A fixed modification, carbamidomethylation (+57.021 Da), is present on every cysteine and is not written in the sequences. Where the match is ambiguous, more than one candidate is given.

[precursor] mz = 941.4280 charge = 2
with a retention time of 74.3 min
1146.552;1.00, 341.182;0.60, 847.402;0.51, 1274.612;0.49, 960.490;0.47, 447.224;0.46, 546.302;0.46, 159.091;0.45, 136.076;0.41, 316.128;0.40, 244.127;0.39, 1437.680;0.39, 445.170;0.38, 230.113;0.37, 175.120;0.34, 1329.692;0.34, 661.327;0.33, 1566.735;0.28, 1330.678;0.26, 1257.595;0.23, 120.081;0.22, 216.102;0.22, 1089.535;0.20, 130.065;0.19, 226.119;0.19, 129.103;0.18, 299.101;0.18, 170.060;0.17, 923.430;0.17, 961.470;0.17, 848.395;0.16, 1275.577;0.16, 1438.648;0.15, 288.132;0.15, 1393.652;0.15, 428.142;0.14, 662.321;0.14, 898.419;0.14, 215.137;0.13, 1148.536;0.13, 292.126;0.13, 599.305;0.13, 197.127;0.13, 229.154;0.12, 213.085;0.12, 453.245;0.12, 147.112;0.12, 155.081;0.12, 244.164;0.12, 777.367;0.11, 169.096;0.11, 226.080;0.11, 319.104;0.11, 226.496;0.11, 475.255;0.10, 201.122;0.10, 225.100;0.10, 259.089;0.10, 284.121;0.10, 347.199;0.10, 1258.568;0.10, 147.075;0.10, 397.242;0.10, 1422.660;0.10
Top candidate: WEEYQGELWDAQTAR
Confidence in the match: 0.99
Modified residues: none | Formula: C84H116N22O28 | Theoretical neutral mass: 1880.8329 Da | Bond coverage: 13 of 14
Annotation:
1146.552;1.00 y10, 341.182;0.60 ?, 847.402;0.51 y7, 1274.612;0.49 y11, 960.490;0.47 y8, 447.224;0.46 ?, 546.302;0.46 y5, 159.091;0.45 immonium W, 136.076;0.41 immonium Y, 316.128;0.40 b2, 244.127;0.39 ?, 1437.680;0.39 y12, 445.170;0.38 b3, 230.113;0.37 internal QT, 175.120;0.34 y1, 1329.692;0.34 ?, 661.327;0.33 y6, 1566.735;0.28 y13, 1330.678;0.26 ?, 1257.595;0.23 y11-NH3, 120.081;0.22 ?, 216.102;0.22 ?, 1089.535;0.20 y9, 130.065;0.19 ?, 226.119;0.19 ?, 129.103;0.18 ?, 299.101;0.18 ?, 170.060;0.17 ?, 923.430;0.17 ?, 961.470;0.17 ?, 848.395;0.16 y14^2, 1275.577;0.16 ?, 1438.648;0.15 ?, 288.132;0.15 a2, 1393.652;0.15 ?, 428.142;0.14 ?, 662.321;0.14 ?, 898.419;0.14 ?, 215.137;0.13 ?, 1148.536;0.13 ?, 292.126;0.13 ?, 599.305;0.13 ?, 197.127;0.13 ?, 229.154;0.12 ?, 213.085;0.12 ?, 453.245;0.12 ?, 147.112;0.12 ?, 155.081;0.12 ?, 244.164;0.12 ?, 777.367;0.11 ?, 169.096;0.11 ?, 226.080;0.11 ?, 319.104;0.11 ?, 226.496;0.11 ?, 475.255;0.10 y4, 201.122;0.10 ?, 225.100;0.10 ?, 259.089;0.10 ?, 284.121;0.10 ?, 347.199;0.10 y3, 1258.568;0.10 ?, 147.075;0.10 ?, 397.242;0.10 ?, 1422.660;0.10 ?

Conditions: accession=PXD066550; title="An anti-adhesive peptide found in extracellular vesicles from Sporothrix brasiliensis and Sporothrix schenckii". Organism: Sporothrix sp. Proteolytic enzyme: trypsin. Spectra were acquired by HCD fragmentation; the instrument was Orbitrap Exploris 480.